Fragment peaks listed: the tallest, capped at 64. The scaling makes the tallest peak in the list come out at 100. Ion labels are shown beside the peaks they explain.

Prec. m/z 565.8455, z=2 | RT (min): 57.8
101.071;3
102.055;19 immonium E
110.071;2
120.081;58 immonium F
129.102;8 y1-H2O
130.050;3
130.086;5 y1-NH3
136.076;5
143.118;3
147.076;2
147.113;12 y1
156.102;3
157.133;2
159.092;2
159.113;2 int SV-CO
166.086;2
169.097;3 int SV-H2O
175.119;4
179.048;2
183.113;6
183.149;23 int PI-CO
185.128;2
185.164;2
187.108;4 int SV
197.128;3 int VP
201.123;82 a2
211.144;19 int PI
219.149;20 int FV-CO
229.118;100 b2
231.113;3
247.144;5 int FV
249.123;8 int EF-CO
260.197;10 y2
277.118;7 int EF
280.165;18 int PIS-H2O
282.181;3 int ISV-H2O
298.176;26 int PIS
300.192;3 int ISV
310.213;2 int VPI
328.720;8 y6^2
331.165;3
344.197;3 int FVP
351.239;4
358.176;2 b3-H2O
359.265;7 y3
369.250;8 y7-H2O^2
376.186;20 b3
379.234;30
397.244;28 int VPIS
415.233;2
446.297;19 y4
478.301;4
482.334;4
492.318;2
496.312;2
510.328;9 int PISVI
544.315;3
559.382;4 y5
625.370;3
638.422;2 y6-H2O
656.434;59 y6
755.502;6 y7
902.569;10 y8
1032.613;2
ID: VEFVPISVIK, secure, 99%
Molecular formula: C55H91N11O14; Precursor error: +1.5 ppm; Explained intensity: 86%; Neutral mass: 1129.676 Da

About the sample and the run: Species: Synechococcus elongatus PCC 7942 = FACHB-805. Conditions of this sample: strain: PCC 7942; material: isolated thylakoid membranes; genotype: wild type; medium: BG11; treatment: growth light (40 µmol photons m-2 s-1); time: 14 days. Proteolysis was carried out with trypsin. Instrument | Q Exactive.